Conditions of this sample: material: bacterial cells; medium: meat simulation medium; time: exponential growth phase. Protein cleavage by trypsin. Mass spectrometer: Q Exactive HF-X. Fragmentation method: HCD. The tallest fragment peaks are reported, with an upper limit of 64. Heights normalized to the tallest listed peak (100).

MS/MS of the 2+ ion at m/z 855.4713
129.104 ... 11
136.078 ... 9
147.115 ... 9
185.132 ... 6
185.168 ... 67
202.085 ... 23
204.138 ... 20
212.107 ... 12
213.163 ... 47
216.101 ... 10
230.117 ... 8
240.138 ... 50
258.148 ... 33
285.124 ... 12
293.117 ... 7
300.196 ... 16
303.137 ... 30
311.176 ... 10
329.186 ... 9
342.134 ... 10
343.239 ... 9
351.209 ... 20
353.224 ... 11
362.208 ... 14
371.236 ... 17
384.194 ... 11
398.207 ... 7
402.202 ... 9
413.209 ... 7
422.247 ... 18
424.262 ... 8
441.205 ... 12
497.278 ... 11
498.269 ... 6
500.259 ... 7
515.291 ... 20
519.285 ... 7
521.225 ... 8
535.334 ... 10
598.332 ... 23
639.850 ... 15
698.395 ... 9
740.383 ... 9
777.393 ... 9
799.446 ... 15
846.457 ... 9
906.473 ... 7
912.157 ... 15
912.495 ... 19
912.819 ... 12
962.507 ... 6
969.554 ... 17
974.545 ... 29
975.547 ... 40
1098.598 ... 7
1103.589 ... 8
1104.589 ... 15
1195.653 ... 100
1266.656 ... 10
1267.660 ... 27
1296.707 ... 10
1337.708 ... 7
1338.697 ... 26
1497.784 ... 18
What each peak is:
m/z 129.104: y1-H2O
m/z 136.078: immonium Y
m/z 147.115: y1
m/z 185.132: internal-LA
m/z 185.168: a2
m/z 202.085: internal-SN
m/z 204.138: y2
m/z 213.163: b2
m/z 216.101: internal-NT
m/z 285.124: internal-SNT-H2O
m/z 300.196: b3
m/z 303.137: internal-SNT
m/z 351.209: y3
m/z 402.202: internal-VSNT
m/z 422.247: y4
m/z 497.278: b5-H2O
m/z 498.269: b5-NH3
m/z 515.291: b5
m/z 535.334: y5
m/z 598.332: y11++
m/z 639.850: y12-H2O++
m/z 698.395: y6
m/z 740.383: y14-H2O++
m/z 799.446: y7
m/z 969.554: y9
m/z 1098.598: y10
m/z 1195.653: y11
m/z 1296.707: y12
m/z 1497.784: y14
Sequence: IVSNTPEGLTYLAFGK (very strong)
Mods: none
Elemental formula: C79H124N18O24
Matched intensity: 54%
Bonds covered: 13 of 15
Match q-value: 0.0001
Protein's organism: Brochothrix thermosphacta
Precursor neutral mass: 1708.928 Da
Residues whose order the peaks leave open: I1-V2, G8-L9